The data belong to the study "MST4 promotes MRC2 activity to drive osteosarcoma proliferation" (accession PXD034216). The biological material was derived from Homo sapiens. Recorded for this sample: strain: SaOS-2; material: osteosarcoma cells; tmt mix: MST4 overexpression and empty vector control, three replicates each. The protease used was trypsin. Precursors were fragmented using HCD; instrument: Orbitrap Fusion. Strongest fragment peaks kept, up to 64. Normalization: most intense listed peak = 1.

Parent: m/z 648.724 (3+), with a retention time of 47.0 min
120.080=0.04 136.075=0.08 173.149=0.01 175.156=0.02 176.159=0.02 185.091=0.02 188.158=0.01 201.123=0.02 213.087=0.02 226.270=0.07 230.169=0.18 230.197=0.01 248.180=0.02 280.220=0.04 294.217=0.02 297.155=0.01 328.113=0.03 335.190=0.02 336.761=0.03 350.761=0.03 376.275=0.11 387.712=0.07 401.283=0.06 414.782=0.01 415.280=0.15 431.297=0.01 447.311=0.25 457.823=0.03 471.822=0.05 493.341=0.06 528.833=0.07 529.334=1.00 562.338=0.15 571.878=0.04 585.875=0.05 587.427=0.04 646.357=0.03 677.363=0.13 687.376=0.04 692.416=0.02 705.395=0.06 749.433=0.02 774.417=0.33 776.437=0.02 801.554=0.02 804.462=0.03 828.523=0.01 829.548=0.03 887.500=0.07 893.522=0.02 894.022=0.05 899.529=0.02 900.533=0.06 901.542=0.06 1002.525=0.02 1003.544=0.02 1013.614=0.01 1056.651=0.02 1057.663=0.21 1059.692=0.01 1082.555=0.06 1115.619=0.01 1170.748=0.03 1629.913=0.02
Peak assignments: 185.091 is internal PD-CO, 213.087 is internal PD, 230.169 is intact tag, 294.217 is b1++, 328.113 is internal PDD, 350.761 is b2++, 376.275 is y1, 387.712 is y5++, 415.280 is b3++, 447.311 is y2, 471.822 is b4++, 529.334 is b5++, 562.338 is y3, 585.875 is b6++, 587.427 is b1, 677.363 is y4, 749.433 is b9++, 774.417 is y5, 776.437 is b10-NH3++, 801.554 is a3, 829.548 is b3, 887.500 is y6, 1002.525 is y7, 1057.663 is b5, 1115.619 is y8, 1170.748 is b6
Candidate: [+229.1629]-K[+229.1629]LELDIPDDAK[+229.1629], 99%
PTMs: a TMT 6/10/11-plex tag on the N-terminus, a TMT 6/10/11-plex tag on K1 and a TMT 6/10/11-plex tag on K11; Molecular formula: C79[13C]12H153N16[15N]3O26; Bond coverage: 10 of 10; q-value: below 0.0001; Measured neutral mass: 1943.150 Da; Order not fixed by the main ion series: none